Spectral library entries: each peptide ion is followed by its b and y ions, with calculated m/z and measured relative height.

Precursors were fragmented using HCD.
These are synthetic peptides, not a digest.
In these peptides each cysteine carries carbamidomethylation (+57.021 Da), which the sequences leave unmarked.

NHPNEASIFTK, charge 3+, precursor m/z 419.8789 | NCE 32
147.113 400 y1
232.106 10 b4++
248.160 639 y2
252.109 999 b2
254.660 20 y4++
296.627 80 b5++
298.176 20 y5++
349.162 70 b3
395.229 829 y3
463.205 490 b4
508.313 230 y4
592.247 859 b5
595.345 759 y5
663.284 90 b6
666.382 150 y6
750.317 50 b7

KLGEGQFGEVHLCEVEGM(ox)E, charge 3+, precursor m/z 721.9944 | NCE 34
148.060 999 y1
242.186 162 b2
243.140 12 b5++
295.096 362 y2
299.208 37 b3
352.117 175 y3
409.214 12 b8++
428.250 100 b4
473.735 25 b9++
481.160 25 y4
485.272 25 b5
591.799 512 b11++
613.330 125 b6
648.341 225 b12++
728.356 400 b13++
760.399 62 b7
792.877 937 b14++
817.420 37 b8
842.412 400 b15++
906.933 125 b16++
935.444 325 b17++
946.463 162 b9
1045.531 200 b10
1182.590 112 b11
1295.674 62 b12

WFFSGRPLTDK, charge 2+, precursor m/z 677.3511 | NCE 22
147.113 215 y1
262.140 129 y2
334.155 612 b2
363.187 97 y3
481.223 118 b3
510.777 387 y9++
568.255 43 b4
573.324 172 y5
584.311 311 y10++
604.298 64 b10++
729.425 21 y6
781.378 150 b6
786.447 150 y7
873.479 398 y8
991.515 75 b8
1020.547 999 y9
1092.562 64 b9
1167.616 129 y10
1207.589 193 b10

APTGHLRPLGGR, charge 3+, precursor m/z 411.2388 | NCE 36
169.097 50 b2
175.119 100 y1
250.153 20 y5++
289.162 50 y3
328.204 40 y6++
384.746 170 y7++
402.246 30 y4
453.275 120 y8++
481.786 470 y9++
499.299 430 y5
532.310 999 y10++
580.836 150 y11++

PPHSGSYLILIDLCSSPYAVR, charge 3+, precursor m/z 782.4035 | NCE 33
175.119 170 y1
274.187 70 y2
303.174 30 y5++
345.224 60 y3
363.664 30 b7++
419.204 30 b4
420.206 180 b8++
470.221 40 y8++
476.748 260 b9++
508.288 30 y4
526.763 20 y9++
533.290 170 b10++
563.257 20 b6
589.832 30 b11++
605.341 440 y5
647.346 120 b12++
692.373 330 y6
726.321 200 b7
779.405 679 y7
839.405 769 b8
939.435 779 y8
952.489 999 b9
1052.519 280 y9
1065.573 430 b10
1167.546 460 y10
1178.657 60 b11
1280.630 140 y11
1293.684 140 b12
1393.714 40 y12
1406.768 40 b13

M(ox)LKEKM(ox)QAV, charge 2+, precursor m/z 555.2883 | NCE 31
118.086 333 y1
189.123 380 y2
261.127 523 b2
317.182 143 y3
389.222 238 b3
425.229 238 y7++
461.230 428 b7++
496.749 999 b8++
518.264 428 b4
592.312 238 y5
646.359 333 b5
721.355 523 y6
849.450 856 y7